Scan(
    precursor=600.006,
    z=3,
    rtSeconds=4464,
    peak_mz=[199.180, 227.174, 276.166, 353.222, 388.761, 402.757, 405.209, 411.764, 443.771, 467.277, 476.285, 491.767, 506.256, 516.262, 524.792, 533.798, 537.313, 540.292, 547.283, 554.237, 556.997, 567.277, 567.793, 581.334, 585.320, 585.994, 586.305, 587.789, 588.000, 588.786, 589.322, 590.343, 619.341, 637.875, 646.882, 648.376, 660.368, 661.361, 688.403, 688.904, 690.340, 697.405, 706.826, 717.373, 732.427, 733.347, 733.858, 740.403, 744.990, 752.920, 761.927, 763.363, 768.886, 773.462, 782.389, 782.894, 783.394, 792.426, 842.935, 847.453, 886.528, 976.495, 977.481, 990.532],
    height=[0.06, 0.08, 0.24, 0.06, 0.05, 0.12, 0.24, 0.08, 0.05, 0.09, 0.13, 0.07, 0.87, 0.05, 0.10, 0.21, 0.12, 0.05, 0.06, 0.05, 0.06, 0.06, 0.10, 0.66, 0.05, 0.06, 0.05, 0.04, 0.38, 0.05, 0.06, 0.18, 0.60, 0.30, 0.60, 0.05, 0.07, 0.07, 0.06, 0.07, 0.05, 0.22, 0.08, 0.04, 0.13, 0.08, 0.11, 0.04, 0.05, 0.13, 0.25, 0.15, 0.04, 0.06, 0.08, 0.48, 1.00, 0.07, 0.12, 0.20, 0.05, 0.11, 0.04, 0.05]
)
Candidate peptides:
* Q[Deamidated]KRPVIVEDLLTETR: 0.80
* something else: 0.20
Explained peaks: 199.180 = int. LL-CO, 227.174 = int. LL, 276.166 = y2, 353.222 = b6-H2O++, 402.757 = b7-H2O++, 405.209 = y3, 411.764 = b7++, 467.277 = b8-H2O++, 476.285 = b8++, 506.256 = y4, 524.792 = b9-H2O++, 533.798 = b9++, 556.997 = y14+++, 581.334 = b10-H2O++, 590.343 = b10++, 619.341 = y5, 637.875 = b11-H2O++, 646.882 = b11++, 688.403 = b12-H2O++, 688.904 = b12-H2O++ isotope, 697.405 = b12++, 732.427 = y6, 752.920 = b13-H2O++, 761.927 = b13++, 847.453 = y7, 976.495 = y8

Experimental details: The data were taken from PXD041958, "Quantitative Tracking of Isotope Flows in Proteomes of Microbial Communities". The study develops a proteomic stable isotope probing method that identifies and quantifies 15N incorporation into thousands of proteins from microbial community samples. It was validated with acid mine drainage biofilm standards of known 15N enrichment and then used to follow 15N flow from established into regrowing biofilms over time. These runs are repeat injections of one dynamic SIP sample at the first time point. The sample: organism: acid mine drainage microbial community; material: biofilm; time: time point 0; setting: laboratory bioreactor, 40 °C, aerobic. Enzymatic digestion was performed using trypsin. Spectra were recorded on LTQ Orbitrap Velos using CID fragmentation.